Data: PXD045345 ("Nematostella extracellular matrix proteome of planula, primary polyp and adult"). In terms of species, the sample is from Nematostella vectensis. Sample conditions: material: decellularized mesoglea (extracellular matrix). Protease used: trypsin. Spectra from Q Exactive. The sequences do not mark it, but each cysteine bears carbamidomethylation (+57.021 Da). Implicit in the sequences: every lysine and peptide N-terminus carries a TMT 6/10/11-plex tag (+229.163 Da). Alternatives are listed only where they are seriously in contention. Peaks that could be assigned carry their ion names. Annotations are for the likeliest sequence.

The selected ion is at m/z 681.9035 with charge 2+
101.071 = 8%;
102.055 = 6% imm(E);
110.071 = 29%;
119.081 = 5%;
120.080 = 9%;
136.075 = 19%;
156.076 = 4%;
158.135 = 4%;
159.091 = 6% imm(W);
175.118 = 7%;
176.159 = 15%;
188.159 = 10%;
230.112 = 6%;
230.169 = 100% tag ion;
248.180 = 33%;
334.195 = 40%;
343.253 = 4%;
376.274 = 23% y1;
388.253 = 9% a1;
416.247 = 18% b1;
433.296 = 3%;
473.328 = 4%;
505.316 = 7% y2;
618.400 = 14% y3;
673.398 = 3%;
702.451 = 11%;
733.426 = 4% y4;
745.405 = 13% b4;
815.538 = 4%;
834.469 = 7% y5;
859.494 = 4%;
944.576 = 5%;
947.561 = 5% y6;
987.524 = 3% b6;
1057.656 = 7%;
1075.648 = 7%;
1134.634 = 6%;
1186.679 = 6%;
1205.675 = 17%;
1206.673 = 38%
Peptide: WLTDLEK
ID confidence: confident, 99%
Modified residues: only the fixed ones; Monoisotopic mass: 1361.7960 Da; Precursor mass error: -2.6 ppm; Explained intensity: 41%; Bonds covered: 6 of 6; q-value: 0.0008; Neutral mass: 1361.792 Da; Stretches of unproven order: none